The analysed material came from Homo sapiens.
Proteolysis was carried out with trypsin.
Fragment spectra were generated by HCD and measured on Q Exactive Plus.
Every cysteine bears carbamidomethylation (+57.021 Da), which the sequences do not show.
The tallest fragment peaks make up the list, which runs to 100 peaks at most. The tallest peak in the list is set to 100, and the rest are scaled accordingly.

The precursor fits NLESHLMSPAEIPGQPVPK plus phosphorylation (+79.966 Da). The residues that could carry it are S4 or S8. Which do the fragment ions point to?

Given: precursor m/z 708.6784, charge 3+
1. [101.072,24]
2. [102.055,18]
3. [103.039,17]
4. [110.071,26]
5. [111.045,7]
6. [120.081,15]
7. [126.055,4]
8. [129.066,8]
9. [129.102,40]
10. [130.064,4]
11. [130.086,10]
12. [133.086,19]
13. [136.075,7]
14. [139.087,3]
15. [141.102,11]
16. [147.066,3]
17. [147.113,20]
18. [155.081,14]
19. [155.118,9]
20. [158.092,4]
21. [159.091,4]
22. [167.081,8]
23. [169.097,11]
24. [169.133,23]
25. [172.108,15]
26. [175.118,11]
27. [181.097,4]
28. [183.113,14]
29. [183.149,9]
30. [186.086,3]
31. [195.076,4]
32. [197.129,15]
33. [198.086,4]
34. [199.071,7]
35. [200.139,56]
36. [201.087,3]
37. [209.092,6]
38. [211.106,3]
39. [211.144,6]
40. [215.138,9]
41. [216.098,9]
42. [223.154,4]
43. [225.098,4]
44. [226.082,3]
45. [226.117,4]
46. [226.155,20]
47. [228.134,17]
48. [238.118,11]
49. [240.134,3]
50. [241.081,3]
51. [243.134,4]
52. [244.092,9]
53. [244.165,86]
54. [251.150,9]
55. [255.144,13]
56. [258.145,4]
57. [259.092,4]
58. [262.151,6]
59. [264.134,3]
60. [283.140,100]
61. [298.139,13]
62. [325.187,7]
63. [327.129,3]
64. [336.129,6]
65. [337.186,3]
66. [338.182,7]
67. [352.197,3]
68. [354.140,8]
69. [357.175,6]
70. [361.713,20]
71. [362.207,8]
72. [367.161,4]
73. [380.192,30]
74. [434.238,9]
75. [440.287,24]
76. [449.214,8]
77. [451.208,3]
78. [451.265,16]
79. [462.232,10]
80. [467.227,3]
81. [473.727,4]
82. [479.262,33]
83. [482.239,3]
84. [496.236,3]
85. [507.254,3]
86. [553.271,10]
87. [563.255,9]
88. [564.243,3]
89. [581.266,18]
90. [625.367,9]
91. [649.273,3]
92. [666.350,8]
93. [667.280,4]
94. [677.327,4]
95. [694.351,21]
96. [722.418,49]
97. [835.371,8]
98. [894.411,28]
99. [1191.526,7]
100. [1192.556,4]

The modification is placed on S8, which gives NLESHLMS[+79.9663]PAEIPGQPVPK. Take b5 at 581.266 and b6 at 694.351: this evidence fits S8 and not S4.

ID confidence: near certain, 99%
Peak annotations: {"101.072": "imm(Q)", "102.055": "imm(E)", "110.071": "imm(H)", "129.102": "y1-H2O", "130.086": "y1-NH3", "147.113": "y1", "200.139": "a2", "211.106": "b2-NH3", "226.155": "y2-H2O", "228.134": "b2", "244.165": "y2", "283.140": "int. PGQ", "298.139": "int. PAE", "325.187": "int. QPV", "336.129": "int. ESH-H2O", "338.182": "int. SHL", "354.140": "int. ESH", "357.175": "b3", "361.713": "y7 2+", "380.192": "int. PGQP", "440.287": "y4", "467.227": "int. LESH", "479.262": "int. PGQPV", "496.236": "b9-H3PO4 2+", "553.271": "a5", "563.255": "b5-H2O", "564.243": "b5-NH3", "581.266": "b5", "625.367": "y6", "677.327": "b6-NH3", "694.351": "b6", "722.418": "y7", "894.411": "b8-H3PO4"}